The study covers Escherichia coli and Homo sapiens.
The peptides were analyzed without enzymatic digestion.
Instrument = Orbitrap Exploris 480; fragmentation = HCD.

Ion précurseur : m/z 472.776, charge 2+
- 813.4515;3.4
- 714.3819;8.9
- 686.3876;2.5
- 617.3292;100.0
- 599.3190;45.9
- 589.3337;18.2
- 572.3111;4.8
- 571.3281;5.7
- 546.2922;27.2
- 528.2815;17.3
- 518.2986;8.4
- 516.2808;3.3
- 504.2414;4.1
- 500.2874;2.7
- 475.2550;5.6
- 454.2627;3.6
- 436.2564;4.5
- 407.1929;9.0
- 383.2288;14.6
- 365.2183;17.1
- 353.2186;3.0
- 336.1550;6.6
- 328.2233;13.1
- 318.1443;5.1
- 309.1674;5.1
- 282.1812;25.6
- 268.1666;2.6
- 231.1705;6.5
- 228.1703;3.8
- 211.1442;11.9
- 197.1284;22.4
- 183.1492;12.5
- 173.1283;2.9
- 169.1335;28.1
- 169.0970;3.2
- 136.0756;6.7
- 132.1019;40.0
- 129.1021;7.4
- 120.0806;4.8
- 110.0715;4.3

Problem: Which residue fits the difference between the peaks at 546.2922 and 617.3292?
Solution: The observed gap, 71.0370, agrees with the residue mass of alanine (A), 71.0371.

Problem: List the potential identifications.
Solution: PLATYAPVI
Confidence: secure, 99%

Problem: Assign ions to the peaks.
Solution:
* 132.10 = y1
* 231.17 = y2
* 328.22 = y3
* 211.14 = b2
* 282.18 = b3
* 383.23 = b4
* 546.29 = b5
* 617.33 = b6
* 714.38 = b7
* 813.45 = b8
* 365.22 = b4-H2O
* 528.28 = b5-H2O
* 599.32 = b6-H2O
* 183.15 = a2
* 518.30 = a5
* 589.33 = a6
* 686.39 = a7
* 169.10 = int(AP)
* 169.13 = int(PV-CO)
* 197.13 = int(PV)
* 268.17 = int(APV)
* 318.14 = int(ATY-H2O)
* 336.16 = int(ATY)
* 407.19 = int(ATYA)
* 136.08 = imm Y

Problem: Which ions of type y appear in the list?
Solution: y1, y2 and y3.